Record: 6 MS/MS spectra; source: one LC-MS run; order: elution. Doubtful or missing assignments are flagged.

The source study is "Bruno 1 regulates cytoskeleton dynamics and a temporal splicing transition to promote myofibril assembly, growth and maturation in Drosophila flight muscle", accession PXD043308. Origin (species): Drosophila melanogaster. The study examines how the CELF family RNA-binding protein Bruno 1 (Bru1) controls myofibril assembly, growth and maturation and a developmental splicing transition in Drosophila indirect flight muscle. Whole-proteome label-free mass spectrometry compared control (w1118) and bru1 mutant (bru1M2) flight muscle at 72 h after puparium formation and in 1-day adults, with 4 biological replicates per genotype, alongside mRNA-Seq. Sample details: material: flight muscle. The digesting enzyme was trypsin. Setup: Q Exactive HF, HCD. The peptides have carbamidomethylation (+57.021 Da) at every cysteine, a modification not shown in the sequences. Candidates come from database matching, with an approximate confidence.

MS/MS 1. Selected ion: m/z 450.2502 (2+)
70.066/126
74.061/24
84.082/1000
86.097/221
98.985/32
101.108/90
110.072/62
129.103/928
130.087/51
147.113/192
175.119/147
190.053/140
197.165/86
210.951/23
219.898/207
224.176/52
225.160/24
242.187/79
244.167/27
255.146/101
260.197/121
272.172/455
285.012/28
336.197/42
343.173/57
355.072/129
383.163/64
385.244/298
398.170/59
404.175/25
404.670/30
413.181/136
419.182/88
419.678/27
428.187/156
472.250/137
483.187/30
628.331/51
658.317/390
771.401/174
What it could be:
- KLGEAEPR	99%
Matched intensity: 50%
Bond coverage: 5 of 7
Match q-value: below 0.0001
Organism: Drosophila melanogaster
Peak identities:
70.066/126 [imm(P)]
74.061/24 [unknown]
84.082/1000 [imm(K-NH3)]
86.097/221 [imm(L/I)]
98.985/32 [unknown]
101.108/90 [a1]
110.072/62 [unknown]
129.103/928 [unknown]
130.087/51 [unknown]
147.113/192 [unknown]
175.119/147 [y1]
190.053/140 [unknown]
197.165/86 [unknown]
210.951/23 [unknown]
219.898/207 [unknown]
224.176/52 [b2-H2O]
225.160/24 [b2-NH3]
242.187/79 [b2]
244.167/27 [unknown]
255.146/101 [y2-NH3]
260.197/121 [unknown]
272.172/455 [y2]
285.012/28 [unknown]
336.197/42 [unknown]
343.173/57 [unknown]
355.072/129 [unknown]
383.163/64 [unknown]
385.244/298 [unknown]
398.170/59 [unknown]
404.175/25 [unknown]
404.670/30 [unknown]
413.181/136 [unknown]
419.182/88 [unknown]
419.678/27 [unknown]
428.187/156 [unknown]
472.250/137 [y4]
483.187/30 [unknown]
628.331/51 [b6]
658.317/390 [y6]
771.401/174 [y7]

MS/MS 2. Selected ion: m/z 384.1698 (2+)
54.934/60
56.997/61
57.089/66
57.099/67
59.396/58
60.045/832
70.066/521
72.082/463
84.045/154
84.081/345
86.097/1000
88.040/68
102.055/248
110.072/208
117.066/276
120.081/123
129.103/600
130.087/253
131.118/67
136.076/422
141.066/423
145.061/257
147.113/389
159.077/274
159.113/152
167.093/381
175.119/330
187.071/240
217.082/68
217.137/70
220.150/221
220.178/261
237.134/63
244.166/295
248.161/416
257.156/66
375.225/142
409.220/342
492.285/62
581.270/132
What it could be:
- ADGDSFR	75%
Peak identities:
54.934/60 [unknown]
56.997/61 [unknown]
57.089/66 [unknown]
57.099/67 [unknown]
59.396/58 [unknown]
60.045/832 [imm(S)]
70.066/521 [unknown]
72.082/463 [unknown]
84.045/154 [unknown]
84.081/345 [unknown]
86.097/1000 [unknown]
88.040/68 [imm(D)]
102.055/248 [unknown]
110.072/208 [unknown]
117.066/276 [unknown]
120.081/123 [imm(F)]
129.103/600 [unknown]
130.087/253 [unknown]
131.118/67 [unknown]
136.076/422 [unknown]
141.066/423 [unknown]
145.061/257 [unknown]
147.113/389 [unknown]
159.077/274 [a2]
159.113/152 [unknown]
167.093/381 [unknown]
175.119/330 [y1]
187.071/240 [b2]
217.082/68 [unknown]
217.137/70 [unknown]
220.150/221 [unknown]
220.178/261 [unknown]
237.134/63 [unknown]
244.166/295 [unknown]
248.161/416 [unknown]
257.156/66 [unknown]
375.225/142 [unknown]
409.220/342 [y3]
492.285/62 [unknown]
581.270/132 [y5]

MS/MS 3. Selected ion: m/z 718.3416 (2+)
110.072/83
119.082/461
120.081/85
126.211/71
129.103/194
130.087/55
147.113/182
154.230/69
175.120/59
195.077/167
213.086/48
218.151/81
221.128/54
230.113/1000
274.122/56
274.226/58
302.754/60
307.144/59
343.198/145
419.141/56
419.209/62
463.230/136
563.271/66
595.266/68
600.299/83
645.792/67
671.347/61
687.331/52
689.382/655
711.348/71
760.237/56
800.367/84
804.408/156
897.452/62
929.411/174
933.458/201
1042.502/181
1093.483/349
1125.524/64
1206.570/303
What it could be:
- TQLCEDPSSTVAK	99%
Matched intensity: 58%
Bond coverage: 7 of 12
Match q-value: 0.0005
Organism: Drosophila melanogaster
Peak identities:
110.072/83 [unknown]
119.082/461 [unknown]
120.081/85 [unknown]
126.211/71 [unknown]
129.103/194 [y1-H2O]
130.087/55 [y1-NH3]
147.113/182 [y1]
154.230/69 [unknown]
175.120/59 [unknown]
195.077/167 [unknown]
213.086/48 [b2-NH3]
218.151/81 [y2]
221.128/54 [unknown]
230.113/1000 [b2]
274.122/56 [int LC]
274.226/58 [unknown]
302.754/60 [unknown]
307.144/59 [unknown]
343.198/145 [b3]
419.141/56 [unknown]
419.209/62 [unknown]
463.230/136 [unknown]
563.271/66 [unknown]
595.266/68 [y11-NH3^2+]
600.299/83 [unknown]
645.792/67 [unknown]
671.347/61 [unknown]
687.331/52 [unknown]
689.382/655 [y7]
711.348/71 [unknown]
760.237/56 [unknown]
800.367/84 [unknown]
804.408/156 [y8]
897.452/62 [unknown]
929.411/174 [unknown]
933.458/201 [y9]
1042.502/181 [unknown]
1093.483/349 [y10]
1125.524/64 [unknown]
1206.570/303 [y11]

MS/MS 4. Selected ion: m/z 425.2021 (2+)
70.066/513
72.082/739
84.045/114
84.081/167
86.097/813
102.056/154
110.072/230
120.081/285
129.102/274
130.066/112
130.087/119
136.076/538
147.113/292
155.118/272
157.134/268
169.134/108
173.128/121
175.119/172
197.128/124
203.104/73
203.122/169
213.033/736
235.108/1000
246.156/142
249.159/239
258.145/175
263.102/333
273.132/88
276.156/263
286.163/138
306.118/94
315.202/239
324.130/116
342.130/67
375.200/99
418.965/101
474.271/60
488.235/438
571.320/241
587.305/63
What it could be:
- DFVPDEK	98%
Matched intensity: 51%
Bond coverage: 4 of 6
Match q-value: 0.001
Organism: Drosophila melanogaster
Peak identities:
70.066/513 [imm(P)]
72.082/739 [imm(V)]
84.045/114 [imm(E-H2O)]
84.081/167 [imm(K-NH3)]
86.097/813 [unknown]
102.056/154 [imm(E)]
110.072/230 [unknown]
120.081/285 [imm(F)]
129.102/274 [y1-H2O]
130.066/112 [unknown]
130.087/119 [y1-NH3]
136.076/538 [unknown]
147.113/292 [y1]
155.118/272 [unknown]
157.134/268 [unknown]
169.134/108 [int VP-CO]
173.128/121 [unknown]
175.119/172 [unknown]
197.128/124 [int VP]
203.104/73 [unknown]
203.122/169 [unknown]
213.033/736 [unknown]
235.108/1000 [a2]
246.156/142 [unknown]
249.159/239 [unknown]
258.145/175 [y2-H2O]
263.102/333 [b2]
273.132/88 [unknown]
276.156/263 [y2]
286.163/138 [unknown]
306.118/94 [unknown]
315.202/239 [unknown]
324.130/116 [unknown]
342.130/67 [int PDE]
375.200/99 [unknown]
418.965/101 [unknown]
474.271/60 [unknown]
488.235/438 [y4]
571.320/241 [unknown]
587.305/63 [y5]

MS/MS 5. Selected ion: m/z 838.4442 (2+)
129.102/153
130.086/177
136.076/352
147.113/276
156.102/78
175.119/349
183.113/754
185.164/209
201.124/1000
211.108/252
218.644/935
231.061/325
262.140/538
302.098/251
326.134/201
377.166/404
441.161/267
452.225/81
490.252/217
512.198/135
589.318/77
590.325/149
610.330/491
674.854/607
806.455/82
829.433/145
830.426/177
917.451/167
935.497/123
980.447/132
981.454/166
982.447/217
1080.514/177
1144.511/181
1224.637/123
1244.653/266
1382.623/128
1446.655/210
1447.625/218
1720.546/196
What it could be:
- IVDEQREQILGGYR	90%
Matched intensity: 22%
Bond coverage: 6 of 13
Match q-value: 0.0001
Organism: Drosophila melanogaster
Peak identities:
129.102/153 [unknown]
130.086/177 [unknown]
136.076/352 [imm(Y)]
147.113/276 [unknown]
156.102/78 [unknown]
175.119/349 [y1]
183.113/754 [unknown]
185.164/209 [a2]
201.124/1000 [unknown]
211.108/252 [unknown]
218.644/935 [unknown]
231.061/325 [unknown]
262.140/538 [unknown]
302.098/251 [unknown]
326.134/201 [unknown]
377.166/404 [unknown]
441.161/267 [unknown]
452.225/81 [y4]
490.252/217 [unknown]
512.198/135 [unknown]
589.318/77 [unknown]
590.325/149 [unknown]
610.330/491 [y10^2+]
674.854/607 [y11^2+]
806.455/82 [y7]
829.433/145 [precursor-H2O^2+]
830.426/177 [unknown]
917.451/167 [unknown]
935.497/123 [y8]
980.447/132 [unknown]
981.454/166 [unknown]
982.447/217 [unknown]
1080.514/177 [unknown]
1144.511/181 [unknown]
1224.637/123 [unknown]
1244.653/266 [unknown]
1382.623/128 [unknown]
1446.655/210 [unknown]
1447.625/218 [unknown]
1720.546/196 [unknown]

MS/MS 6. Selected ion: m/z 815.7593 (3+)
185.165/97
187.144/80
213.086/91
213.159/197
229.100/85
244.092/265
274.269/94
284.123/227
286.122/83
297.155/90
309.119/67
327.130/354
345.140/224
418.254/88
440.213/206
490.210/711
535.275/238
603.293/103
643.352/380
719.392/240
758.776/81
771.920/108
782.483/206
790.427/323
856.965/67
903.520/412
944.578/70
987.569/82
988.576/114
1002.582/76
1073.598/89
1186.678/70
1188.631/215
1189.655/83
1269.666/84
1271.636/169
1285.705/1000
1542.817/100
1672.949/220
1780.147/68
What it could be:
- DGATLQM(+15.99)GIGSIPDAVLAALHNHK	90%
Matched intensity: 64%
Bond coverage: 11 of 23
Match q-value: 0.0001
Organism: Drosophila melanogaster
Peak identities:
185.165/97 [int VL-CO]
187.144/80 [unknown]
213.086/91 [int PD]
213.159/197 [int VL]
229.100/85 [unknown]
244.092/265 [b3]
274.269/94 [unknown]
284.123/227 [int PDA]
286.122/83 [unknown]
297.155/90 [unknown]
309.119/67 [unknown]
327.130/354 [b4-H2O]
345.140/224 [b4]
418.254/88 [unknown]
440.213/206 [b5-H2O]
490.210/711 [unknown]
535.275/238 [y4]
603.293/103 [unknown]
643.352/380 [y12^2+]
719.392/240 [y6]
758.776/81 [unknown]
771.920/108 [y15^2+]
782.483/206 [unknown]
790.427/323 [y7]
856.965/67 [y17^2+]
903.520/412 [y8]
944.578/70 [unknown]
987.569/82 [unknown]
988.576/114 [unknown]
1002.582/76 [y9]
1073.598/89 [unknown]
1186.678/70 [unknown]
1188.631/215 [y11]
1189.655/83 [unknown]
1269.666/84 [unknown]
1271.636/169 [unknown]
1285.705/1000 [y12]
1542.817/100 [y15]
1672.949/220 [unknown]
1780.147/68 [unknown]